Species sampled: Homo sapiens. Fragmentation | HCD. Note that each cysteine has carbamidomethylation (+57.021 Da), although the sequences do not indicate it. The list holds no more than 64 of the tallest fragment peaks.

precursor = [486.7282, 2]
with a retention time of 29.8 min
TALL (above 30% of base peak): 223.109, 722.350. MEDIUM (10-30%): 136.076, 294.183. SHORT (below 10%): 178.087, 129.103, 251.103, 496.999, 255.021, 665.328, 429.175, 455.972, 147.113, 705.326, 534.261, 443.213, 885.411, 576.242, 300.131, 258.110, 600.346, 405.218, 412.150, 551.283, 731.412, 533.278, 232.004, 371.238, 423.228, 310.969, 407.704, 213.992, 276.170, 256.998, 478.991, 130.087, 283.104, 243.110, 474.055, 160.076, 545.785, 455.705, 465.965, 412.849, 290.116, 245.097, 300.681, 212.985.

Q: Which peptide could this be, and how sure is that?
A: SYGNQEFK
ID confidence: secure
Other contenders: none in contention

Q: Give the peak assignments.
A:
147.113  y1 +K
294.183  y2 +F
423.228  y3 +E
551.283  y4 +Q
665.328  y5 +N
722.350  y6 +G
885.411  y7 +Y
443.213  y7++
251.103  b2 +SY
129.103  y1-H2O
130.087  y1-NH3
276.170  y2-H2O
405.218  y3-H2O
533.278  y4-H2O
534.261  y4-NH3
705.326  y6-NH3
290.116  b3-H2O
223.109  a2
243.110  internal NQ
258.110  internal QE
300.131  internal GNQ
429.175  internal GNQE
136.076  Y immonium

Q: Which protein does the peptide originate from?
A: 1-acyl-sn-glycerol-3-phosphate acyltransferase gamma (AGPAT3, Q9NRZ7), residues 366 to 373.